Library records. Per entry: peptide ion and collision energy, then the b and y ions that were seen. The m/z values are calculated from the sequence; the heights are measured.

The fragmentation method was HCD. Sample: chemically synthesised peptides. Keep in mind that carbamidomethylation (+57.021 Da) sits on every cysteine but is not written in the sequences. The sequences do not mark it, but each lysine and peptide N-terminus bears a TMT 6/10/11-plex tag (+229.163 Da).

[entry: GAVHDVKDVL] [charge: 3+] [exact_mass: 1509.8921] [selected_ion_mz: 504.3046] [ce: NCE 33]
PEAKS
mz:297.682; rel:39; id:b4 2+
mz:355.195; rel:100; id:b5 2+
mz:358.229; rel:12; id:b2
mz:404.729; rel:15; id:b6 2+
mz:457.297; rel:70; id:b3
mz:527.808; rel:6; id:y7 2+
mz:583.358; rel:6; id:b7 2+
mz:594.356; rel:6; id:b4
mz:640.872; rel:12; id:b8 2+
mz:703.455; rel:21; id:y4
mz:709.383; rel:3; id:b5
mz:802.524; rel:9; id:y5
mz:917.551; rel:15; id:y6
//

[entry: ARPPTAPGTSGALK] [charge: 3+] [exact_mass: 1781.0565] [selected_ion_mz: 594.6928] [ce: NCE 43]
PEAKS
mz:245.184; rel:3; id:y2 2+
mz:277.684; rel:2; id:b3 2+
mz:301.207; rel:13; id:b1
mz:326.211; rel:4; id:b4 2+
mz:376.276; rel:100; id:y1
mz:376.734; rel:19; id:b5 2+
mz:403.253; rel:3; id:y6 2+
mz:457.308; rel:29; id:b2
mz:460.779; rel:8; id:b7 2+
mz:480.290; rel:11; id:y8 2+
mz:489.290; rel:10; id:b8 2+
mz:489.360; rel:57; id:y2
mz:515.808; rel:1; id:y9 2+
mz:539.814; rel:9; id:b9 2+
mz:560.397; rel:25; id:y3
mz:583.330; rel:11; id:b10 2+
mz:611.841; rel:34; id:b11 2+
mz:617.418; rel:45; id:y4
mz:647.359; rel:23; id:b12 2+
mz:663.385; rel:8; id:y12 2+
mz:703.901; rel:6; id:b13 2+
mz:704.450; rel:38; id:y5
mz:741.435; rel:2; id:y13 2+
mz:752.462; rel:9; id:b5
mz:805.498; rel:17; id:y6
mz:823.499; rel:15; id:b6
mz:862.520; rel:23; id:y7
mz:959.572; rel:23; id:y8
mz:977.573; rel:5; id:b8
mz:1030.609; rel:4; id:y9
mz:1078.621; rel:2; id:b9
mz:1165.653; rel:1; id:b10
mz:1222.674; rel:5; id:b11
mz:1228.710; rel:1; id:y11
mz:1293.711; rel:5; id:b12
mz:1325.763; rel:3; id:y12
mz:1406.795; rel:2; id:b13
//

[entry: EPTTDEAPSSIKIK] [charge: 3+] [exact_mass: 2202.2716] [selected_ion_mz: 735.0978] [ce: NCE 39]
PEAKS
mz:359.213; rel:100; id:b1
mz:376.276; rel:38; id:y1
mz:423.812; rel:7; id:y3 2+
mz:456.266; rel:5; id:b2
mz:480.355; rel:6; id:y4 2+
mz:489.360; rel:24; id:y2
mz:523.871; rel:8; id:y5 2+
mz:557.313; rel:7; id:b3
mz:567.387; rel:2; id:y6 2+
mz:615.913; rel:42; id:y7 2+
mz:651.431; rel:12; id:y8 2+
mz:658.361; rel:6; id:b4
mz:715.953; rel:12; id:y9 2+
mz:773.388; rel:31; id:b5
mz:823.990; rel:5; id:y11 2+
mz:846.618; rel:14; id:y3
mz:857.967; rel:5; id:b12 2+
mz:902.430; rel:19; id:b6
mz:914.509; rel:3; id:b13 2+
mz:923.040; rel:17; id:y13 2+
mz:959.702; rel:3; id:y4
mz:973.468; rel:17; id:b7
mz:1046.734; rel:4; id:y5
mz:1133.766; rel:3; id:y6
mz:1157.552; rel:2; id:b9
mz:1230.819; rel:14; id:y7
mz:1301.856; rel:3; id:y8
//

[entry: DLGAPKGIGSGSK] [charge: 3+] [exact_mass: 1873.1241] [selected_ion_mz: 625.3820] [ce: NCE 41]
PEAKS
mz:345.197; rel:100; id:b1
mz:376.276; rel:30; id:y1
mz:458.281; rel:24; id:b2
mz:463.308; rel:8; id:y2
mz:515.303; rel:59; id:b3
mz:520.329; rel:17; id:y3
mz:520.829; rel:16; id:b6 2+
mz:549.340; rel:19; id:b7 2+
mz:586.340; rel:60; id:b4
mz:596.377; rel:5; id:y8 2+
mz:605.882; rel:9; id:b8 2+
mz:607.361; rel:21; id:y4
mz:634.392; rel:4; id:b9 2+
mz:644.903; rel:49; id:y9 2+
mz:664.383; rel:68; id:y5
mz:677.908; rel:5; id:b10 2+
mz:680.422; rel:5; id:y10 2+
mz:708.932; rel:15; id:y11 2+
mz:765.474; rel:24; id:y12 2+
mz:777.467; rel:14; id:y6
mz:834.488; rel:48; id:y7
mz:1288.799; rel:5; id:y9
//

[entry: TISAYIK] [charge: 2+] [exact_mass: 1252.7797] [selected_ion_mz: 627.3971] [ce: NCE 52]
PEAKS
mz:331.218; rel:100; id:b1
mz:376.276; rel:49; id:y1
mz:444.302; rel:36; id:b2
mz:489.360; rel:17; id:y2
mz:531.334; rel:66; id:b3
mz:602.371; rel:38; id:b4
mz:652.423; rel:7; id:y3
mz:723.460; rel:4; id:y4
mz:765.434; rel:7; id:b5
mz:810.492; rel:3; id:y5
//

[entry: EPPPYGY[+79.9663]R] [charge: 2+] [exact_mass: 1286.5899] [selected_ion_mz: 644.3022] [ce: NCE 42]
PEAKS
mz:175.119; rel:28; id:y1
mz:359.213; rel:100; id:b1
mz:368.147; rel:14; id:y5 2+
mz:416.673; rel:28; id:y6 2+
mz:418.149; rel:3; id:y2
mz:456.266; rel:43; id:b2
mz:465.199; rel:6; id:y7 2+
mz:475.170; rel:10; id:y3
mz:553.318; rel:4; id:b3
mz:638.233; rel:9; id:y4
mz:735.286; rel:43; id:y5
mz:813.434; rel:2; id:b5
mz:832.339; rel:27; id:y6
mz:870.456; rel:2; id:b6
mz:929.392; rel:66; id:y7
//

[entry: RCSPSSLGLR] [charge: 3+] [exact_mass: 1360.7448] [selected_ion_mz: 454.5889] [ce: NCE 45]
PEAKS
mz:175.119; rel:100; id:y1
mz:193.639; rel:24; id:b1 2+
mz:273.655; rel:8; id:b2 2+
mz:288.203; rel:5; id:y2
mz:317.171; rel:10; id:b3 2+
mz:345.224; rel:32; id:y3
mz:365.697; rel:2; id:b4 2+
mz:386.271; rel:18; id:b1
mz:409.213; rel:18; id:b5 2+
mz:452.729; rel:26; id:b6 2+
mz:458.309; rel:19; id:y4
mz:509.271; rel:4; id:b7 2+
mz:537.782; rel:6; id:b8 2+
mz:545.341; rel:29; id:y5
mz:632.373; rel:39; id:y6
mz:729.425; rel:24; id:y7
mz:816.457; rel:8; id:y8
mz:904.451; rel:7; id:b6
mz:976.488; rel:7; id:y9
mz:1017.535; rel:2; id:b7
mz:1074.556; rel:2; id:b8
//

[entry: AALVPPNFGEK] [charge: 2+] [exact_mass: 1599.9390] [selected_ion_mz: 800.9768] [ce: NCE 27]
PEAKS
mz:301.207; rel:6; id:b1
mz:372.244; rel:9; id:b2
mz:376.276; rel:5; id:y1
mz:485.328; rel:33; id:b3
mz:509.282; rel:21; id:y7 2+
mz:562.340; rel:3; id:y3
mz:584.397; rel:100; id:b4
mz:709.408; rel:2; id:y4
mz:823.451; rel:2; id:y5
mz:920.504; rel:5; id:y6
mz:1017.557; rel:72; id:y7
mz:1116.625; rel:6; id:y8
mz:1229.709; rel:2; id:y9
mz:1300.746; rel:2; id:y10
//

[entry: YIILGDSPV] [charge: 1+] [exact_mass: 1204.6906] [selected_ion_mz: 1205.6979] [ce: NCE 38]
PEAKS
mz:215.139; rel:9; id:y2
mz:302.171; rel:2; id:y3
mz:393.234; rel:100; id:b1
mz:506.318; rel:99; id:b2
mz:619.402; rel:57; id:b3
mz:732.486; rel:15; id:b4
mz:789.507; rel:5; id:b5
mz:904.534; rel:24; id:b6
mz:991.566; rel:3; id:b7
//

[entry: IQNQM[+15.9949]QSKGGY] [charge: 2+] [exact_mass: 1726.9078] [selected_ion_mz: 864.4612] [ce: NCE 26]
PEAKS
mz:343.254; rel:83; id:b1
mz:471.313; rel:44; id:b2
mz:585.356; rel:24; id:b3
mz:653.382; rel:22; id:y4
mz:693.338; rel:11; id:y10 2+
mz:713.414; rel:57; id:b4
mz:716.903; rel:100; id:b8 2+
mz:740.414; rel:39; id:y5
mz:745.414; rel:36; id:b9 2+
mz:773.924; rel:54; id:b10 2+
mz:860.450; rel:16; id:b5
mz:868.473; rel:35; id:y6
mz:988.508; rel:25; id:b6
mz:1015.508; rel:17; id:y7
mz:1075.540; rel:7; id:b7
mz:1143.567; rel:14; id:y8
mz:1257.609; rel:39; id:y9
mz:1385.668; rel:56; id:y10
//